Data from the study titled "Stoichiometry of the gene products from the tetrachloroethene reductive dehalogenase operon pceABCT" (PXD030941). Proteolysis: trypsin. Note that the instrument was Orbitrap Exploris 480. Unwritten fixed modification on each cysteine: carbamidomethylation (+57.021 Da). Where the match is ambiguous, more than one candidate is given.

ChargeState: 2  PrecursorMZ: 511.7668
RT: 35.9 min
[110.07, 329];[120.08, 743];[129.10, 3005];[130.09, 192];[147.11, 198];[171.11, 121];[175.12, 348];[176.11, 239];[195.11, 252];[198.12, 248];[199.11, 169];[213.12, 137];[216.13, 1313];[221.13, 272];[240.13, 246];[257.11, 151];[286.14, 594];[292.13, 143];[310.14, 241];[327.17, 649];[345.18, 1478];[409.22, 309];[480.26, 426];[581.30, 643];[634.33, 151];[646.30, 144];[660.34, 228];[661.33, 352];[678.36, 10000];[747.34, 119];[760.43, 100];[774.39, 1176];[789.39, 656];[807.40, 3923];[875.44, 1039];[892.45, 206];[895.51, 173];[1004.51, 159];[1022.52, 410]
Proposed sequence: SKEPTASFR (99%)
Modifications: none; Molecular formula: C44H71N13O15; Observed mass: 1021.519 Da; Specificity: one end was not made by the enzyme
Explained peaks:
[110.07, 329] [?];[120.08, 743] [F immonium];[129.10, 3005] [?];[130.09, 192] [?];[147.11, 198] [?];[171.11, 121] [?];[175.12, 348] [y1];[176.11, 239] [?];[195.11, 252] [?];[198.12, 248] [b2-H2O];[199.11, 169] [b2-NH3];[213.12, 137] [?];[216.13, 1313] [b2];[221.13, 272] [?];[240.13, 246] [?];[257.11, 151] [?];[286.14, 594] [?];[292.13, 143] [?];[310.14, 241] [?];[327.17, 649] [b3-H2O];[345.18, 1478] [b3];[409.22, 309] [y3];[480.26, 426] [y4];[581.30, 643] [y5];[634.33, 151] [?];[646.30, 144] [?];[660.34, 228] [y6-H2O];[661.33, 352] [y6-NH3];[678.36, 10000] [y6];[747.34, 119] [?];[760.43, 100] [?];[774.39, 1176] [?];[789.39, 656] [y7-H2O];[807.40, 3923] [y7];[875.44, 1039] [?];[892.45, 206] [?];[895.51, 173] [?];[1004.51, 159] [?];[1022.52, 410] [?]